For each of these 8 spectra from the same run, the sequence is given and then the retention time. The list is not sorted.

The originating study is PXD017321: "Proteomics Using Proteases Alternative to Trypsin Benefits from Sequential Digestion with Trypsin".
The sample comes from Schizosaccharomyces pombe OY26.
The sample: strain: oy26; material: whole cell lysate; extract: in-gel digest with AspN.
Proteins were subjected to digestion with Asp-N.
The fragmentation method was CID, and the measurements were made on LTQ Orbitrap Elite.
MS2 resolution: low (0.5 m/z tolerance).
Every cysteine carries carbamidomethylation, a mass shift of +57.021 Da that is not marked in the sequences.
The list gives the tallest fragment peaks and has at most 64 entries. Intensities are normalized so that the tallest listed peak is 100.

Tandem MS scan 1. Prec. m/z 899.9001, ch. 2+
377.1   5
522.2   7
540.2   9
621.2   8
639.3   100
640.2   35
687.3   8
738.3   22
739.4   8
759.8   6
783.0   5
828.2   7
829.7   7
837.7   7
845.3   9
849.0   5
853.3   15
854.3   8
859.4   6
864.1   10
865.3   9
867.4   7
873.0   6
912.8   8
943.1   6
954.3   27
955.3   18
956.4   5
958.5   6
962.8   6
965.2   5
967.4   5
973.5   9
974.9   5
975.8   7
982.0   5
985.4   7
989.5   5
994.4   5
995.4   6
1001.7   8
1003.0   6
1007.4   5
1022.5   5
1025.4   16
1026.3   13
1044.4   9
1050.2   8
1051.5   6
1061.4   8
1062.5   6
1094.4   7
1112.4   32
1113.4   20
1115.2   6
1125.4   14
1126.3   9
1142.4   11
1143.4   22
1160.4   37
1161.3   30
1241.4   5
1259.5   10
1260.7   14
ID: DFNYFSATDVPSAEHV (confidence 0.99)
Assigned peaks: 377.1: b3+, 522.2: b4-H2O+, 540.2: b4+, 621.2: y6-H2O+ or y12-H2O++, 639.3: y6+, 640.2: y6+ M+1, 687.3: b5+, 738.3: y7+, 739.4: y7+ M+1, 828.2: b7-NH3+, 845.3: b7+, 853.3: y8+, 854.3: y8+ M+1, 954.3: y9+, 955.3: y9+ M+1, 1007.4: y10-H2O+, 1025.4: y10+, 1044.4: b9-NH3+, 1061.4: b9+, 1062.5: b9+ M+1, 1094.4: y11-H2O+, 1112.4: y11+, 1113.4: y11+ M+1, 1142.4: b10-H2O+, 1143.4: b10-NH3+, 1160.4: b10+, 1161.3: b10+ M+1, 1241.4: y12-H2O+, 1259.5: y12+
tR = 103.1 min

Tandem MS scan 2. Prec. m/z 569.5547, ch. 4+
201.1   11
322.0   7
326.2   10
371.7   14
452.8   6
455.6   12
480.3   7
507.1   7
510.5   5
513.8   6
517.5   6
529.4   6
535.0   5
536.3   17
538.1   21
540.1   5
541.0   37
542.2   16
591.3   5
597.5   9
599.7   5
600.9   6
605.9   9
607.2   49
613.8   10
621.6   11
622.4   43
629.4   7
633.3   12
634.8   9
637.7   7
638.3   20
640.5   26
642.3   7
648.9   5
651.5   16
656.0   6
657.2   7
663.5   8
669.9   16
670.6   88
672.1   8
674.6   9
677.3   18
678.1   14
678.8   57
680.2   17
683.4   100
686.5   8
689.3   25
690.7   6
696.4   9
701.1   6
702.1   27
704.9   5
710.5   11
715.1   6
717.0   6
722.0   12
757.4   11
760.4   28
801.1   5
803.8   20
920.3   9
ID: DIERGVSYLKLRPDRVACQ (confidence 0.99)
Assigned peaks: 201.1: a2+, 517.5: b9++, 633.3: y5+, 638.3: b11++, 670.6: b6+, 678.8: y11++, 683.4: y17+++, 710.5: b18+++, 757.4: b7+, 803.8: y13++, 920.3: b8+
tR = 68.5 min

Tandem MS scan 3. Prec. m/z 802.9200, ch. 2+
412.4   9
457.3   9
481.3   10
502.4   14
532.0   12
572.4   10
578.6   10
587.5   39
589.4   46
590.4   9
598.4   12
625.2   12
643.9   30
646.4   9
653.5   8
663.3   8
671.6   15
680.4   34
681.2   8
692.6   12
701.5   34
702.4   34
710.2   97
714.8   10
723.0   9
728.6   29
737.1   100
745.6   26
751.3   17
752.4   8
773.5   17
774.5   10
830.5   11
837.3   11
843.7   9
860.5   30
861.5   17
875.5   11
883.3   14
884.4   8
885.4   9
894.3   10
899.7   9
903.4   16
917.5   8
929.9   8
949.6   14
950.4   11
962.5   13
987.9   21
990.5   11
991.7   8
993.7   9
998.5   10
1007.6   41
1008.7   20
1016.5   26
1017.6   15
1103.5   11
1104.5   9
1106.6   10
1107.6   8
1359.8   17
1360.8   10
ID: DAPSQVFSAISKQLN (confidence 0.99)
Assigned peaks: 481.3: b5-H2O+, 502.4: y4+, 589.4: y5+, 590.4: y5+ M+1, 598.4: b6+, 680.4: b13++, 702.4: y6+, 710.2: y13++, 737.1: b14++, 745.6: y14++, 773.5: y7+, 774.5: y7+ M+1, 860.5: y8+, 861.5: y8+ M+1, 885.4: b9-H2O+, 903.4: b9+, 998.5: b10-H2O+, 1007.6: y9+, 1008.7: y9+ M+1, 1016.5: b10+, 1017.6: b10+ M+1, 1103.5: b11+, 1104.5: b11+ M+1, 1106.6: y10+, 1107.6: y10+ M+1, 1359.8: b13+, 1360.8: b13+ M+1
tR = 104.2 min

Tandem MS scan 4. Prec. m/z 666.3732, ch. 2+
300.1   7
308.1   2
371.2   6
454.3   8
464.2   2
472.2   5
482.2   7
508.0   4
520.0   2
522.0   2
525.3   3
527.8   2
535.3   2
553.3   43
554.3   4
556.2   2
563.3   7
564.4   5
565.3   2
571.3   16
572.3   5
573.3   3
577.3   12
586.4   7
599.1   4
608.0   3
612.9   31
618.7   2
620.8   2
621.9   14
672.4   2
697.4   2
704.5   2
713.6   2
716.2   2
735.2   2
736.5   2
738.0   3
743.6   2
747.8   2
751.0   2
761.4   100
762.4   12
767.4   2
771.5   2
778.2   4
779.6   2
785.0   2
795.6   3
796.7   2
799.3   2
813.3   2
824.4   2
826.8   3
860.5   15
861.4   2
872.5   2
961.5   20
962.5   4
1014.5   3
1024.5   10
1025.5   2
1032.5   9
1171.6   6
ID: DALATVPRSLFAA (confidence 0.90)
Assigned peaks: 300.1: b3+, 308.1: y3+, 371.2: b4+, 454.3: b5-H2O+, 472.2: b5+, 553.3: b6-H2O+, 554.3: b6-H2O+ M+1, 571.3: b6+, 572.3: b6+ M+1, 577.3: b11-H2O++, 612.9: b12-H2O++, 621.9: b12++, 761.4: y7+, 762.4: y7+ M+1, 824.4: b8+, 860.5: y8+, 861.4: y8+ M+1, 961.5: y9+, 962.5: y9+ M+1, 1014.5: y10-H2O+, 1024.5: b10+, 1025.5: b10+ M+1, 1032.5: y10+, 1171.6: b11+
tR = 103.8 min

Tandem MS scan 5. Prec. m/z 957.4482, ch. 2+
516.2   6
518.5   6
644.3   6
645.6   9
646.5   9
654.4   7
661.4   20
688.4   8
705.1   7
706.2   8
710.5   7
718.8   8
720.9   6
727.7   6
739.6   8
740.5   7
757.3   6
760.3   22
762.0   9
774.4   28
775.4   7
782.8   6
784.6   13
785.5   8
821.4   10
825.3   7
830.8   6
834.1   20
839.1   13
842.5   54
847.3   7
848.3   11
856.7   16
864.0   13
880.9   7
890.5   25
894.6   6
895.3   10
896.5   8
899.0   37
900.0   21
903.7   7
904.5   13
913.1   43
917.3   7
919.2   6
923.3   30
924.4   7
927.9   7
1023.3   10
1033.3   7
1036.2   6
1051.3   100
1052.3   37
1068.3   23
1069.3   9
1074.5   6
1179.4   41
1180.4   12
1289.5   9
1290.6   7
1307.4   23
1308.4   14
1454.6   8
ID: DDDEERYQKQFSGLIA (confidence 0.99)
Assigned peaks: 760.3: b6+, 842.5: y14++, 895.3: a7+, 913.1: b15++, 923.3: b7+, 924.4: b7+ M+1, 1023.3: a8+, 1033.3: b8-H2O+, 1051.3: b8+, 1052.3: b8+ M+1, 1179.4: b9+, 1180.4: b9+ M+1, 1289.5: b10-H2O+, 1307.4: b10+, 1308.4: b10+ M+1, 1454.6: b11+
tR = 88.7 min

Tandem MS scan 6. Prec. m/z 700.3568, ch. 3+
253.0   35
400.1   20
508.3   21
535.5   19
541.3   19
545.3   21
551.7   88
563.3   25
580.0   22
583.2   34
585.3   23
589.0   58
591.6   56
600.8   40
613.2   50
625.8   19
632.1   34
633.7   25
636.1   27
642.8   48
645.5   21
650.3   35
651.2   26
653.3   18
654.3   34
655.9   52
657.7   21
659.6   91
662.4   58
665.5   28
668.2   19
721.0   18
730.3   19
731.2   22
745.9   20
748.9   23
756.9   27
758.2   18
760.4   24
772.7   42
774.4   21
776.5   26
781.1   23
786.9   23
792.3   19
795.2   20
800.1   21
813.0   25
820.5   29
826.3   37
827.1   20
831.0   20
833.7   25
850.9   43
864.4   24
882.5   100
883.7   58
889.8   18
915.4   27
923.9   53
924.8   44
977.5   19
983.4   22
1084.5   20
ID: DHFYNPKLTTPSLHIAGTS (confidence 0.99)
Assigned peaks: 253.0: b2+, 400.1: b3+, 508.3: b8++, 563.3: b4+, 585.3: y6+, 589.0: b15+++, 662.4: y18+++, 665.5: b18+++, 758.2: b13++, 774.4: b6+, 826.3: b14++, 850.9: y16++, 882.5: y9+, 883.7: y9+ M+1, 923.9: y17++, 983.4: y10+, 1084.5: y11+
tR = 78.0 min

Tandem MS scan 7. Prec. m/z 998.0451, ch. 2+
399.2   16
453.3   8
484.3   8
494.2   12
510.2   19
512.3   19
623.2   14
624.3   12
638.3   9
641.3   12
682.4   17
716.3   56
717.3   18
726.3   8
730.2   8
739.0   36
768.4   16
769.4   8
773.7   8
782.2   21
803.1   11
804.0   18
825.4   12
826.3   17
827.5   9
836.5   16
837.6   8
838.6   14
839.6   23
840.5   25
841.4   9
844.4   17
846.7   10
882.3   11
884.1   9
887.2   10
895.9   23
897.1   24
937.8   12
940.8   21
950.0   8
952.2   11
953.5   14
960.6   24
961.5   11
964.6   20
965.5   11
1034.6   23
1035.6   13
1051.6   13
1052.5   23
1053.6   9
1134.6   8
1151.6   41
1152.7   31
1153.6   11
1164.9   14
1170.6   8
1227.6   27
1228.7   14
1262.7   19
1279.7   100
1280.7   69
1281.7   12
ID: DISPKNIGKVVQPTEAIEG (confidence 0.99)
Assigned peaks: 638.3: b6-NH3+, 716.3: y7+, 717.3: y7+ M+1, 768.4: b7+, 769.4: b7+ M+1, 825.4: b8+, 826.3: y8-H2O+, 827.5: y8-H2O+ M+1, 840.5: y16++, 844.4: y8+, 884.1: y17++, 953.5: b9+, 1052.5: b10+, 1053.6: b10+ M+1, 1134.6: b11-NH3+, 1151.6: b11+, 1152.7: b11+ M+1, 1170.6: y11+, 1227.6: y12+, 1228.7: y12+ M+1, 1262.7: b12-NH3+, 1279.7: b12+, 1280.7: b12+ M+1
tR = 81.1 min

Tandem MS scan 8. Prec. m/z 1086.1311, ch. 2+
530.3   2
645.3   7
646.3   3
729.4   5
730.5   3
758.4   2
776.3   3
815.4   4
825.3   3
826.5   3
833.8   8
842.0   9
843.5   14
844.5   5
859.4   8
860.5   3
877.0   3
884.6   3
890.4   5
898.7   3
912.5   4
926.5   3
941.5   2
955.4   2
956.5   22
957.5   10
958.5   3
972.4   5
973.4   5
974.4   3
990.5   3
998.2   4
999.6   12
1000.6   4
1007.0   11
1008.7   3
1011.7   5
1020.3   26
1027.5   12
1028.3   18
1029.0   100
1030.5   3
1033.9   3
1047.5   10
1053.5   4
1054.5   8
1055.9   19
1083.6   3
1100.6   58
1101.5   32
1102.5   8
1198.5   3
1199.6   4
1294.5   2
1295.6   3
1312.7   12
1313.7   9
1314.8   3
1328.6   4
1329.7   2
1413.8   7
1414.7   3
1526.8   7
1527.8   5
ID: DLFIRITPDKENKILSIR (confidence 0.99)
Assigned peaks: 645.3: b5+, 646.3: b5+ M+1, 729.4: y6+, 758.4: b6+, 826.5: y7-NH3+, 842.0: y14++, 843.5: y7+, 844.5: y7+ M+1, 859.4: b7+, 860.5: b7+ M+1, 956.5: b8+, 957.5: b8+ M+1, 1029.0: y17++, 1053.5: b9-H2O+, 1054.5: b9-NH3+, 1083.6: y9-NH3+, 1100.6: y9+, 1101.5: y9+ M+1, 1198.5: y10-NH3+, 1199.6: b10+, 1295.6: y11-NH3+, 1312.7: y11+, 1313.7: y11+ M+1, 1328.6: b11+, 1329.7: b11+ M+1, 1413.8: y12+, 1526.8: y13+, 1527.8: y13+ M+1
tR = 85.6 min